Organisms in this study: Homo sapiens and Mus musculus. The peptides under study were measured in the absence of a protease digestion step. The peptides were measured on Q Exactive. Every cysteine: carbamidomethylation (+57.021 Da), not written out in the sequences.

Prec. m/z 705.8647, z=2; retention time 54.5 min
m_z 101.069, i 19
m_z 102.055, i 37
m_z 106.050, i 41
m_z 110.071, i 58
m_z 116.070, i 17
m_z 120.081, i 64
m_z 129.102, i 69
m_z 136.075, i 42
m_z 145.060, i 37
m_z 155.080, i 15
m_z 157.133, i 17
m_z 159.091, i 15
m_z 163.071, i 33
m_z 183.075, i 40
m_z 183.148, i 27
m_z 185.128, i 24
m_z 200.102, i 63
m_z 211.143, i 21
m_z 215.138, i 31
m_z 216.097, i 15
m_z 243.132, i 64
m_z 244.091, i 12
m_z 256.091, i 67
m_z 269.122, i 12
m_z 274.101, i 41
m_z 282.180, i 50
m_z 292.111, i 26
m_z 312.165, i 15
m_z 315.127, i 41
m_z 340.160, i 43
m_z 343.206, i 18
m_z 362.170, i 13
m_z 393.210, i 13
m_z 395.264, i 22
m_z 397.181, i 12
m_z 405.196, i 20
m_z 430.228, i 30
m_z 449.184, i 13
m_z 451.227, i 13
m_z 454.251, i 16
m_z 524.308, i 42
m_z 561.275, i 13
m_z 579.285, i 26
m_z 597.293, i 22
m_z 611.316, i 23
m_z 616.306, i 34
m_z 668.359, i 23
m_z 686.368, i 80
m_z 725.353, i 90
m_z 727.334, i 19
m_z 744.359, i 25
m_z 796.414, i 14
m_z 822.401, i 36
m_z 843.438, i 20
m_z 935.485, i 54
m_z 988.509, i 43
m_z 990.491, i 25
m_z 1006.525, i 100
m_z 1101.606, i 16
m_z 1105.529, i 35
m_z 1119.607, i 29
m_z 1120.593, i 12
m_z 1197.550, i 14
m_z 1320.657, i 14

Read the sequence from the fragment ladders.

The precursor m/z of 705.8647 at charge 2+ translates to a neutral mass of 1409.715 Da.

Take water plus a proton (19.018) as the start and read the y series from the C-terminus:
y1 106.050: +87.032 = S
y2 163.071: +57.021 = G
y3 292.111: +129.040 = E
y4 405.196: +113.085 = L/I
y 686.368: +281.172 = residues left unassigned
Subtract the last y ion from the whole peptide (MH+): 724.35 = residues left unassigned

Reading the b ions from the N-terminus, with a proton (1.007) as the start:
b 269.122: +268.115 = tentatively H + M, order unknown
b 340.160: +71.038 = A
b 397.181: +57.021 = G
b 597.293: +200.112 = tentatively L/I + S, or T + V, order unknown
b 725.353: +128.060 = Q
b 822.401: +97.048 = P
b 935.485: +113.084 = L/I
b 1006.525: +71.040 = A
b 1119.607: +113.082 = L/I
Last b ion to MH+ minus water: 273.10 = tentatively C(+57.02) + L/I, or S + W, order unknown

Sequence with mass gaps: <gap 268.115>AG<gap 200.112>QPLALEGS. Read L as L or I.

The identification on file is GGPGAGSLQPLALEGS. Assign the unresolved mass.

The gap of 268.115 is GGPG, calculated 268.117.
The gap of 200.112 is SL, calculated 200.116.
Calculated mass 1409.715 Da; observed 1409.715 Da.

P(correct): 99%
Interpreted peaks: {"101.069": "immonium Q", "102.055": "immonium E", "106.050": "y1", "145.060": "y2-H2O", "163.071": "y2", "216.097": "int. AGS", "269.122": "b4", "274.101": "y3-H2O", "282.180": "int. PLA", "292.111": "y3", "312.165": "a5", "340.160": "b5", "395.264": "int. PLAL", "397.181": "b6", "405.196": "y4", "524.308": "int. PLALE", "579.285": "b8-H2O", "597.293": "b8", "668.359": "y7-H2O", "686.368": "y7", "725.353": "b9", "796.414": "y8-H2O", "822.401": "b10", "935.485": "b11", "988.509": "b12-H2O", "1006.525": "b12", "1101.606": "b13-H2O", "1119.607": "b13"}